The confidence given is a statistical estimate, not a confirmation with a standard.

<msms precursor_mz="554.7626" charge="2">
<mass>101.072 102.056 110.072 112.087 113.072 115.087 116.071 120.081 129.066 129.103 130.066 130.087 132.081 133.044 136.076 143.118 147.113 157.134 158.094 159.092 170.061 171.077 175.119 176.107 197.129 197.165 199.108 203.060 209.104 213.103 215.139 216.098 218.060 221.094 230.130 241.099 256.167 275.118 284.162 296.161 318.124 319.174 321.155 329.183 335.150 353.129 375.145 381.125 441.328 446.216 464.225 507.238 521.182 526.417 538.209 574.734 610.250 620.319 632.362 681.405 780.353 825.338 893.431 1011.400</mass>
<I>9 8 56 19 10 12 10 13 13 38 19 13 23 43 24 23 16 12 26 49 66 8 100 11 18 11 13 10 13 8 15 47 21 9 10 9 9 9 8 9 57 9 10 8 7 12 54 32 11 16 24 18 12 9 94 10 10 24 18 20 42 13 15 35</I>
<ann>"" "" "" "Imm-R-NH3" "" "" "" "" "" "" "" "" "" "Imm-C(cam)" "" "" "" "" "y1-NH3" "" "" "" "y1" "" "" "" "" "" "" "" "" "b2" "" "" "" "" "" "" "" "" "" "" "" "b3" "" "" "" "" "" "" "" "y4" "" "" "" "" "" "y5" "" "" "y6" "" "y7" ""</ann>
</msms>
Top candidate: TNIC[+57.0215]LTC[+57.0215]AR - firm
Calculated monoisotopic mass: 1107.5165 Da | Mass error: -5.3 ppm | Explained intensity: 24% | Backbone bonds with an ion: 5 of 8 | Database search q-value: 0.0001 | Source protein: Pre-mRNA-splicing factor slt-11 (slt-11, Q7RUX3) | Protein positions: 68-76 | Measured neutral mass: 1107.511 Da | Order not shown by the fragments: T1-N2, T6-A8

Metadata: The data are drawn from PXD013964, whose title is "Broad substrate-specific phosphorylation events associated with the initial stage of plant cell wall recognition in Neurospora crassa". Material from Neurospora crassa was analysed. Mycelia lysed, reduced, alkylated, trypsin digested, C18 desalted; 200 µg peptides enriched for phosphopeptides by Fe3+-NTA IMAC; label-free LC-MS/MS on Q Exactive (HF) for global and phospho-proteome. The sample: strain: FGSC 2489; genotype: wild type; medium: Vogel's salts, pre-grown on 2% sucrose; treatment: D-xylose; dose: 2 mM; time: 2 minute. enzyme=trypsin.